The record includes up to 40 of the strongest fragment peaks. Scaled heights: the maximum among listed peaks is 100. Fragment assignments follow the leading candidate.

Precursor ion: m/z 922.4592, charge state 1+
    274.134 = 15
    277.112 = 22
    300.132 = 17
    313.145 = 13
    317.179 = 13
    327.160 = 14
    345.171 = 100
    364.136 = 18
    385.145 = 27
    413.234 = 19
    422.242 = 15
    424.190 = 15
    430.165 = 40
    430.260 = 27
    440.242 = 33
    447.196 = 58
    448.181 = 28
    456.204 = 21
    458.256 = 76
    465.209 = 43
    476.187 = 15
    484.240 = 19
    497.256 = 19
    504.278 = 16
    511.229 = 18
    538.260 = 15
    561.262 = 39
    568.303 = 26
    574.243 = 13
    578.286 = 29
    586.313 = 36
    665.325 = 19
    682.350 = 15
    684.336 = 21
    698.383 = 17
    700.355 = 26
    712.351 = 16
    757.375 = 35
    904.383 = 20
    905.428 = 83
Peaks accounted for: 465.209 [y(4)]; 578.286 [y(5)]; 274.134 [b(3)]; 345.171 [b(4)]; 458.256 [b(5)]; 586.313 [b(6)]; 700.355 [b(7)]; 757.375 [b(8)]; 447.196 [y(4)-H2O]; 448.181 [y(4)-NH3]; 561.262 [y(5)-NH3]; 327.160 [b(4)-H2O]; 440.242 [b(5)-H2O]; 568.303 [b(6)-H2O]; 682.350 [b(7)-H2O]; 317.179 [a(4)]; 430.260 [a(5)]; 905.428 [precursor-NH3]; 300.132 [int(QNG)]
Candidate: TTAAIQNGF
Assignment confidence: near certain, 99%
Runners-up: none
Modified residues: none | Elemental formula: C40H63N11O14 | Calculated mass: 921.4556 Da | Precursor mass error: -4.0 ppm | Matched intensity: 64% | Backbone bonds with an ion: 6 of 8 | Source protein: RNA-binding motif, single-stranded-interacting protein 1 (RBMS1, P29558) | Organism: Homo sapiens | Observed mass: 921.452 Da

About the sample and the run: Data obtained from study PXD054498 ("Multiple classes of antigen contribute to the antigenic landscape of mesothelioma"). This one is from Homo sapiens. The sample: material: pleural effusion cells; clinical group: epithelioid malignant pleural mesothelioma; extract: HLA class I peptides (W6/32 immunoprecipitation). The experiment did not involve protease digestion of the sample. Mass spectrometer used: Bruker Daltonics timsTOF series.